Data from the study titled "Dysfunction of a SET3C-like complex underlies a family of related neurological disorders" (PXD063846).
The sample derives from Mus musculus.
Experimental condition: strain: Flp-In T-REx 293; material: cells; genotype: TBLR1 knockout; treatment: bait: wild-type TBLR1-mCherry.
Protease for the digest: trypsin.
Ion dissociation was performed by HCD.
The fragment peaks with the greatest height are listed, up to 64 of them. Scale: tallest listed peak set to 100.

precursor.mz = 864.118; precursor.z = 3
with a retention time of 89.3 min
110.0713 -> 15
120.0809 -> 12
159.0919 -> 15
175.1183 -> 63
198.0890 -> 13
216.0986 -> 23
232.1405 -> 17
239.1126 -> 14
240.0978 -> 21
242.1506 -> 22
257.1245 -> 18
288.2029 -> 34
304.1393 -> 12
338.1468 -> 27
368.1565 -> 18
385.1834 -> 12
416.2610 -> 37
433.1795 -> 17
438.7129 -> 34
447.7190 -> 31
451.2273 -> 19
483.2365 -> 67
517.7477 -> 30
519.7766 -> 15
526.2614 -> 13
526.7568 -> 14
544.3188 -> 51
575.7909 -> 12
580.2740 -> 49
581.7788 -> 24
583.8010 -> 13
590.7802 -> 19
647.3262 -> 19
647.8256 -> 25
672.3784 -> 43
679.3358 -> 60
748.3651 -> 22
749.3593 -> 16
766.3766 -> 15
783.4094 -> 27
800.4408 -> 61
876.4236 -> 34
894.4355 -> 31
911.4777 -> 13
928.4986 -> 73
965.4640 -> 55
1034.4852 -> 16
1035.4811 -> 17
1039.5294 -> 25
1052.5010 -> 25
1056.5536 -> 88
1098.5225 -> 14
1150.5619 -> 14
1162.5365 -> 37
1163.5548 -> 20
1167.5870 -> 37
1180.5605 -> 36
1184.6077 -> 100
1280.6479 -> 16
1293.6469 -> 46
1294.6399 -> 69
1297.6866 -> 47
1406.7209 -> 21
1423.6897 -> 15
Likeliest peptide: [+26.0157]-SSHLEVSQASQLLQQQQQQQLR [0.50]
Fragment assignments:
* 110.0713 = immonium H
* 175.1183 = y1
* 198.0890 = SQ-H2O internal
* 216.0986 = SQ internal
* 242.1506 = QL internal
* 257.1245 = QQ internal
* 288.2029 = y2
* 338.1468 = b3
* 385.1834 = QQQ internal
* 416.2610 = y3
* 438.7129 = b8-H2O^2+
* 447.7190 = b8^2+
* 451.2273 = b4
* 483.2365 = b9^2+
* 517.7477 = b10-H2O^2+
* 526.7568 = b10^2+
* 544.3188 = y4
* 580.2740 = b5
* 581.7788 = b11-H2O^2+
* 590.7802 = b11^2+
* 647.3262 = b12^2+
* 647.8256 = b12^2+ M+1
* 672.3784 = y5
* 679.3358 = b6
* 748.3651 = b7-H2O
* 766.3766 = b7
* 783.4094 = y6-NH3
* 800.4408 = y6
* 876.4236 = b8-H2O
* 894.4355 = b8
* 911.4777 = y7-NH3
* 928.4986 = y7
* 965.4640 = b9
* 1034.4852 = b10-H2O
* 1035.4811 = b10-NH3
* 1039.5294 = y8-NH3
* 1052.5010 = b10
* 1056.5536 = y8
* 1162.5365 = b11-H2O
* 1163.5548 = b11-NH3
* 1167.5870 = y9-NH3
* 1180.5605 = b11
* 1184.6077 = y9
* 1280.6479 = y10-NH3
* 1293.6469 = b12
* 1294.6399 = b12 M+1
* 1297.6866 = y10
* 1406.7209 = b13